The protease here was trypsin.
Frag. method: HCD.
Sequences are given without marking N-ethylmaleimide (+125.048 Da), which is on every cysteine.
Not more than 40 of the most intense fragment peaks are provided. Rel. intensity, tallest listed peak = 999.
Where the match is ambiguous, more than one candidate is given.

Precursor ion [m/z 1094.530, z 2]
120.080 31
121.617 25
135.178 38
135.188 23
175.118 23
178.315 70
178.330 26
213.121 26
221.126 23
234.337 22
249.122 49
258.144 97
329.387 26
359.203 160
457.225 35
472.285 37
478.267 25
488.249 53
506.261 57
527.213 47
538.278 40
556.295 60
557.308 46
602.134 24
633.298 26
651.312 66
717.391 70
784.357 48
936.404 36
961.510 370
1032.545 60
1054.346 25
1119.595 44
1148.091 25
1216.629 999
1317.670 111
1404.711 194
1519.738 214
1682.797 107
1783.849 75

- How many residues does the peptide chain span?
  Its length is 21 residues.

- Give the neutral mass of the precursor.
  Applying (m/z − 1.00728) × 2 yields 2187.045 Da.

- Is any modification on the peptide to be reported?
  None to report.

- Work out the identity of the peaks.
  immonium F = 120.080, y1 = 175.118, int(FT-CO) = 221.126, int(FT) = 249.122, b3 = 258.144, y3 = 359.203, y4 = 472.285, a5 = 478.267, b5-H2O = 488.249, b5 = 506.261, int(FTYD) = 527.213, b6-H2O = 651.312, y7 = 717.391, b7 = 784.357, y9 = 961.510, y10 = 1032.545, y12 = 1216.629, y13 = 1317.670, y14 = 1404.711, y15 = 1519.738, y16 = 1682.797, y17 = 1783.849

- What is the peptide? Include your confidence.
  SAVFTYDSTPSAPFGSTLPSR
Certainty: confident

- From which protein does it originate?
  assimilatory sulfite reductase (NADPH) (AAT19DRAFT_10374, A0A2T0A0H7, Rhodotorula toruloides), residues 66 to 86; number of other genes with the same peptide: 1.